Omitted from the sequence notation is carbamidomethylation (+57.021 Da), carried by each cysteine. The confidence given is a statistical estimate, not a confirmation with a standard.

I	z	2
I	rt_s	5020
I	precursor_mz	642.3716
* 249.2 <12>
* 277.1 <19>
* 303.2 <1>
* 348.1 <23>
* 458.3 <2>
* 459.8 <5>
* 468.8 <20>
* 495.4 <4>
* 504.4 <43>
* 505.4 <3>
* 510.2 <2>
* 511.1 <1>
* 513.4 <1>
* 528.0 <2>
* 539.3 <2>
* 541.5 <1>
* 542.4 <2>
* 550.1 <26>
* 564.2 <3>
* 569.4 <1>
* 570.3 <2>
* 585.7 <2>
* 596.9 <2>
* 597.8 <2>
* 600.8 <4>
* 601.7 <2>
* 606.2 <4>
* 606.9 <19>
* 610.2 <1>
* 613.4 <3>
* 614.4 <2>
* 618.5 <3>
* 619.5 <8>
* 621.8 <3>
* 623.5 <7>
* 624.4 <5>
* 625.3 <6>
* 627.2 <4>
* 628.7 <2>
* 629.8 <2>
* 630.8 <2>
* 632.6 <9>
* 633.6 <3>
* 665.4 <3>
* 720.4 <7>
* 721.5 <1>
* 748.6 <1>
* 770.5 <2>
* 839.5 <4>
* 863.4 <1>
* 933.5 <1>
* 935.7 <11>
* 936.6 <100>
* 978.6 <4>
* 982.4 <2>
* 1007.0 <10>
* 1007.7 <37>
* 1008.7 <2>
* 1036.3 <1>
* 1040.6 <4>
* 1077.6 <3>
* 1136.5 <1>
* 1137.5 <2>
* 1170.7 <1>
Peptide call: IYAPLTPFVEK(+6.02)
How sure: 99%
PTMs: a heavy SILAC label on K11; Monoisotopic mass: 1282.7269 Da; Precursor mass error: +1.4 ppm; Bonds covered: 4 of 10; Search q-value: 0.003; From protein: D-arabinono-1,4-lactone oxidase (ALO1, P54783); Protein's organism: Saccharomyces cerevisiae; Neutral mass: 1282.729 Da; Order taken from the database: I1-Y2, L5-T6, P7-K11
What each peak is:
- 249.2: a(2)+
- 277.1: b(2)+
- 348.1: b(3)+
- 468.8: y(8)++
- 504.4: y(9)++
- 510.2: y(4)-H2O+
- 625.3: y(5)+
- 839.5: y(7)+
- 936.6: y(8)+
- 1007.7: y(9)+
- 1008.7: y(9)+ iso1

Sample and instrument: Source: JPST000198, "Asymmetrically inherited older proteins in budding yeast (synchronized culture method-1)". organism=Saccharomyces cerevisiae. Conditions of this sample: material: mother cells; treatment: alpha-factor synchronization; time: one cell cycle after G1 release; fraction: fraction 11. Digestion enzyme: trypsin. These spectra were measured on LTQ Orbitrap. The fragment scans are low resolution (about ±0.5 m/z).